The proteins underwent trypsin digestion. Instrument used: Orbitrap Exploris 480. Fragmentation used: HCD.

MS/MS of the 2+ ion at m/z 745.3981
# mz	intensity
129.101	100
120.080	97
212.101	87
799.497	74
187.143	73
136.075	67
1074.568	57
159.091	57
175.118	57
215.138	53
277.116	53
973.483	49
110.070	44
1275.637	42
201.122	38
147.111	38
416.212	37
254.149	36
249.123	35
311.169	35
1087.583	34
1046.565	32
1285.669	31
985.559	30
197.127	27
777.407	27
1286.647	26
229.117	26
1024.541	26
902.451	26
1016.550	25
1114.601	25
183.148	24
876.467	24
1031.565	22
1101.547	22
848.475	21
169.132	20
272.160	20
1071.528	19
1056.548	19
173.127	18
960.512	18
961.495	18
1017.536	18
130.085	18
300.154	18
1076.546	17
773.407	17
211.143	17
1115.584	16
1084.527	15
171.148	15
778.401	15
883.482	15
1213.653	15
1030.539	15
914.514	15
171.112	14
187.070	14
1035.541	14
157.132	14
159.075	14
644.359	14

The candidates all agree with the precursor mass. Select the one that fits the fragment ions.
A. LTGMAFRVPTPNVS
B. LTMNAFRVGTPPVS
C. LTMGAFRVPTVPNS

Answer: A
A count of matched b and y ions gives 10 for A, 3 for B and 8 for C.

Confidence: 99%
Assignments: 120.080 [imm F], 187.143 [a2], 197.127 [b2-18], 215.138 [b2], 254.149 [b3-18], 272.160 [b3], 311.169 [internal-PNV], 416.212 [y4], 777.407 [b7], 848.475 [a8], 876.467 [b8], 1016.550 [y9], 1056.548 [b10-18], 1074.568 [b10], 1087.583 [y10], 1275.637 [y12], 1285.669 [b12]